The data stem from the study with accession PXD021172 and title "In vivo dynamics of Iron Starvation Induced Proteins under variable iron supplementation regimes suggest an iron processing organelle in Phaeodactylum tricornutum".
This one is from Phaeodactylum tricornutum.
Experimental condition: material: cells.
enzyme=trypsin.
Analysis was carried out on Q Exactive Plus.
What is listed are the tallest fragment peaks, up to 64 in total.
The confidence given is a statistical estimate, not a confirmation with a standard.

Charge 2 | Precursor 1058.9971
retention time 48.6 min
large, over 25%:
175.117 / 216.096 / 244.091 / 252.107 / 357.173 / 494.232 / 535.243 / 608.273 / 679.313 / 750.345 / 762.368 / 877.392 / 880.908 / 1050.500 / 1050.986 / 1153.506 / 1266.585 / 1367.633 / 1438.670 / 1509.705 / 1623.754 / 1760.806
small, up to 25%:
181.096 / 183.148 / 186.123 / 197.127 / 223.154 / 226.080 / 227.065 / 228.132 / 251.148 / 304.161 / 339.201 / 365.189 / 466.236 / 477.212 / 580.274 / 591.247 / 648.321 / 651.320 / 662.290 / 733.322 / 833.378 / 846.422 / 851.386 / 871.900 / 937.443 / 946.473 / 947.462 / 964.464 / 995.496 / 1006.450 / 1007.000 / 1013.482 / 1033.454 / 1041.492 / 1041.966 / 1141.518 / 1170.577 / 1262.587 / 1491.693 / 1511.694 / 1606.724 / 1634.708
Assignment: NEIHNAATIFEDNLGSSER 99%
Modifications: none
Chemical formula: C88H137N27O34
Monoisotopic mass: 2115.9821 Da
Bonds covered: 14 of 18
Order taken from the database: N1-E2, F10-E11, G15-S17
Peaks accounted for: {"175.117": "y1", "216.096": "a2", "223.154": "internal-IH-CO", "226.080": "b2-H2O", "227.065": "b2-NH3", "228.132": "internal-NL", "244.091": "b2", "251.148": "internal-IH", "252.107": "internal-HN", "304.161": "y2", "357.173": "b3", "365.189": "internal-IHN", "466.236": "a4", "477.212": "b4-NH3", "494.232": "b4", "535.243": "y5", "591.247": "b5-NH3", "608.273": "b5", "648.321": "y6", "651.320": "a6", "662.290": "b6-NH3", "679.313": "b6", "733.322": "b7-NH3", "750.345": "b7", "762.368": "y7", "833.378": "b8-H2O", "851.386": "b8", "871.900": "y16-H2O++", "877.392": "y8", "880.908": "y16++", "937.443": "y17++", "946.473": "b9-H2O", "947.462": "b9-NH3", "964.464": "b9", "1153.506": "y10", "1266.585": "y11", "1367.633": "y12", "1438.670": "y13", "1491.693": "y14-H2O", "1509.705": "y14", "1606.724": "y15-NH3", "1623.754": "y15", "1760.806": "y16"}